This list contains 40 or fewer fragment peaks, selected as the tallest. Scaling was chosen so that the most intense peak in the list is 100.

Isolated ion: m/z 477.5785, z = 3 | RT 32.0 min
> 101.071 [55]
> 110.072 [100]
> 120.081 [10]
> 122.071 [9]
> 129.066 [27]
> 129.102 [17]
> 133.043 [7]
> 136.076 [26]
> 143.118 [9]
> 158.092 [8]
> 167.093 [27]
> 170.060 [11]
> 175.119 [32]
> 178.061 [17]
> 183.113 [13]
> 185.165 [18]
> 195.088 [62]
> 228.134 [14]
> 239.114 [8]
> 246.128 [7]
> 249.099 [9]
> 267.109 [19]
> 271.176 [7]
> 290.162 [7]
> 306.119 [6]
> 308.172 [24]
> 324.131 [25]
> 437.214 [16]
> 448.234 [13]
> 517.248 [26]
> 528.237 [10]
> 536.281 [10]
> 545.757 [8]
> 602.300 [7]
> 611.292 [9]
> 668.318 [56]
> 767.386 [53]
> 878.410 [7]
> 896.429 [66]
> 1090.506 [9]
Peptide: GAVLGHEVGYC[Carbamidomethyl]IR, 99%
PTMs: carbamidomethylation on C11
Chemical formula: C62H99N19O18S
Calculated mass: 1429.7136 Da
Precursor mass error: +0.0 ppm
Matched intensity: 84%
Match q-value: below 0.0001
Protein's organism: Homo sapiens
Order not shown by the fragments: G1-A2, C11-I12
Annotation: 101.071 [a2], 110.072 [imm H], 129.066 [b2], 133.043 [imm C(cam)], 136.076 [imm Y], 158.092 [y1-NH3], 167.093 [GH-CO internal], 175.119 [y1], 195.088 [GH internal], 228.134 [b3], 239.114 [HE-CO internal], 249.099 [HE-H2O internal], 267.109 [HE internal], 271.176 [y2-NH3], 306.119 [GHE-H2O internal], 308.172 [LGH internal], 324.131 [GHE internal], 437.214 [LGHE internal], 448.234 [y3], 517.248 [y8++], 545.757 [y9++], 602.300 [y10++], 611.292 [y4], 668.318 [y5], 767.386 [y6], 878.410 [y7-H2O], 896.429 [y7], 1090.506 [y9]

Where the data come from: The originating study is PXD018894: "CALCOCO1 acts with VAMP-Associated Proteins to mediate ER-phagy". The origin of the sample is Homo sapiens. Experimental condition: strain: Flp-In T-REx HEK293; material: cell lysate; genotype: stable expression of EGFP-CALCOCO1; treatment: bait: EGFP-CALCOCO1; extract: GFP immunoprecipitate. Cleaved with trypsin. Acquisition: HCD on Q Exactive.